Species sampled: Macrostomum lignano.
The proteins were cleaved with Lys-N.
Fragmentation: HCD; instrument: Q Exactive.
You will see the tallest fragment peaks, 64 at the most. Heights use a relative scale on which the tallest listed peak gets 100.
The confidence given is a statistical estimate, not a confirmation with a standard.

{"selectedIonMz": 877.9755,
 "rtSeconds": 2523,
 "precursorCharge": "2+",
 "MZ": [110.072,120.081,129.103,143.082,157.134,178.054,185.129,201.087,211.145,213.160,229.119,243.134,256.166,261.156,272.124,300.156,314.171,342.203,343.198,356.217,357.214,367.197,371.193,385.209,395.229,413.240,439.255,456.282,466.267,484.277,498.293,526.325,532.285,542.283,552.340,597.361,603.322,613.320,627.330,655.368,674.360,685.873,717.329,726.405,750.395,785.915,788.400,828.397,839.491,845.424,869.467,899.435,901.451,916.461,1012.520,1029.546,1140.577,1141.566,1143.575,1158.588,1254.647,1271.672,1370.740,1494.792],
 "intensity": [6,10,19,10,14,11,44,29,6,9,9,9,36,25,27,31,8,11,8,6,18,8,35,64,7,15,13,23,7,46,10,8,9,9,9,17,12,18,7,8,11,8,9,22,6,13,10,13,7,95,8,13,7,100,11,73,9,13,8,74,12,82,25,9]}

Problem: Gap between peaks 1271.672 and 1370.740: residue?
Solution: The two peaks differ by 99.068; this matches valine (V), residue mass 99.068.

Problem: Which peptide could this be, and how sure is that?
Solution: LAAEVLELAGNAARDNK
Match confidence: high
Runners-up: none

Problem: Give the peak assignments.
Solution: y9 (916.46) | y8 (845.42) | y12 (1271.67) | y11 (1158.59) | y10 (1029.55) | b4 (385.21) | b5 (484.28) | b2 (185.13) | b3 (256.17) | int(AAEV) (371.19) | int(AEV) (300.16) | int(AE) (201.09) | int(AAE) (272.12) | y13 (1370.74) | y2 (261.16) | a5 (456.28) | b7 (726.41) | y1-H2O (129.10) | a4 (357.21) | b6 (597.36) | int(AEVL) (413.24) | a2 (157.13) | y8-NH3 (828.40) | y9-NH3 (899.44) | y15++ (785.92) | y11-NH3 (1141.57) | y5 (603.32) | y12-NH3 (1254.65) | y6 (674.36) | int(EVL) (342.20) | y10-NH3 (1012.52) | y7 (788.40) | int(AA) (143.08) | b15 (1494.79) | int(LE) (243.13) | y11-H2O (1140.58) | int(EV) (229.12) | y4 (532.29) | int(VL) (213.16) | b4-H2O (367.20) | int(ELA) (314.17) | y13++ (685.87) | prec-NH3++ (869.47) | b5-H2O (466.27) | b8 (839.49) | y12-H2O++ (627.33) | int(LEL) (356.22) | y14++ (750.40)

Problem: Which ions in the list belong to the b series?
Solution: b2, b3, b4, b5, b6, b7, b8 and b15.

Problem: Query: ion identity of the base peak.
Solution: For m/z 916.461, the assignment is y9: the last 9 residues (AGNAARDNK), charge 1+.

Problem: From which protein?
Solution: Histone H2A (BOX15_Mlig008896g1, A0A267E4M0), residues 111 to 127; the same sequence is also encoded elsewhere (other genes: 8).

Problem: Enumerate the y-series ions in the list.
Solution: y2, y4, y5, y6, y7, y8, y9, y10, y11, y12, y13, y14 and y15.